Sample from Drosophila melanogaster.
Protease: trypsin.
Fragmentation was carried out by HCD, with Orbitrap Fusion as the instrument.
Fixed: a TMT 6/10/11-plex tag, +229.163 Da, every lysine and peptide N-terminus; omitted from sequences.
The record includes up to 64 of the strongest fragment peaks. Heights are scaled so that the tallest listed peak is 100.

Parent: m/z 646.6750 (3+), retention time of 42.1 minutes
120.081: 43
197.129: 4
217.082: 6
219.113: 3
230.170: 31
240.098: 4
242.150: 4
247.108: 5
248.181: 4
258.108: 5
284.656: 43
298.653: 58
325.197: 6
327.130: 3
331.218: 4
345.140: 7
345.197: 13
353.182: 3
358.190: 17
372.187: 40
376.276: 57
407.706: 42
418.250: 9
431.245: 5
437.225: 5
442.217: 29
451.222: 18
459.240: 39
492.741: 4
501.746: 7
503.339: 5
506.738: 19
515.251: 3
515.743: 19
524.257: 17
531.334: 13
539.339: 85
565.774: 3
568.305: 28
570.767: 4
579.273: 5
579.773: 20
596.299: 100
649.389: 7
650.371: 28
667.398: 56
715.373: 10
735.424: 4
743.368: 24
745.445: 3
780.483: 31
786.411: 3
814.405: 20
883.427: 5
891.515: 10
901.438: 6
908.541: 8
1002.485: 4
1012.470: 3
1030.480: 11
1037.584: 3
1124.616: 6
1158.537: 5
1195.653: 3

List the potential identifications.
* DNHFASEQLQYK 99%

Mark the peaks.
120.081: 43 [immonium F]
197.129: 4 [unassigned]
217.082: 6 [int(SE)]
219.113: 3 [int(FA)]
230.170: 31 [tag ion]
240.098: 4 [int(EQ-H2O)]
242.150: 4 [int(QL)]
247.108: 5 [unassigned]
248.181: 4 [unassigned]
258.108: 5 [int(EQ)]
284.656: 43 [unassigned]
298.653: 58 [b3²⁺]
325.197: 6 [unassigned]
327.130: 3 [int(SEQ-H2O)]
331.218: 4 [unassigned]
345.140: 7 [int(SEQ)]
345.197: 13 [b1]
353.182: 3 [unassigned]
358.190: 17 [unassigned]
372.187: 40 [b4²⁺]
376.276: 57 [y1]
407.706: 42 [b5²⁺]
418.250: 9 [unassigned]
431.245: 5 [a2]
437.225: 5 [unassigned]
442.217: 29 [b2-NH3]
451.222: 18 [b6²⁺]
459.240: 39 [b2]
492.741: 4 [unassigned]
501.746: 7 [unassigned]
503.339: 5 [unassigned]
506.738: 19 [b7-H2O²⁺]
515.251: 3 [unassigned]
515.743: 19 [b7²⁺]
524.257: 17 [unassigned]
531.334: 13 [unassigned]
539.339: 85 [y2]
565.774: 3 [unassigned]
568.305: 28 [a3]
570.767: 4 [b8-H2O²⁺]
579.273: 5 [b3-NH3]
579.773: 20 [b8²⁺]
596.299: 100 [b3]
649.389: 7 [y3-H2O]
650.371: 28 [y3-NH3]
667.398: 56 [y3]
715.373: 10 [a4]
735.424: 4 [unassigned]
743.368: 24 [b4]
745.445: 3 [unassigned]
780.483: 31 [y4]
786.411: 3 [a5]
814.405: 20 [b5]
883.427: 5 [b6-H2O]
891.515: 10 [y5-NH3]
901.438: 6 [b6]
908.541: 8 [y5]
1002.485: 4 [a7]
1012.470: 3 [b7-H2O]
1030.480: 11 [b7]
1037.584: 3 [y6]
1124.616: 6 [y7]
1158.537: 5 [b8]
1195.653: 3 [y8]

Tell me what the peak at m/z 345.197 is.
The m/z 345.197 peak is b1, meaning the first residue (D), charge 1+.

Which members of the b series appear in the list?
b1, b2, b3, b4, b5, b6, b7 and b8.

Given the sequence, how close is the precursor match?
The calculated m/z comes out at 646.6756, for an error of -0.9 ppm.

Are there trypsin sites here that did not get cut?
No missed sites.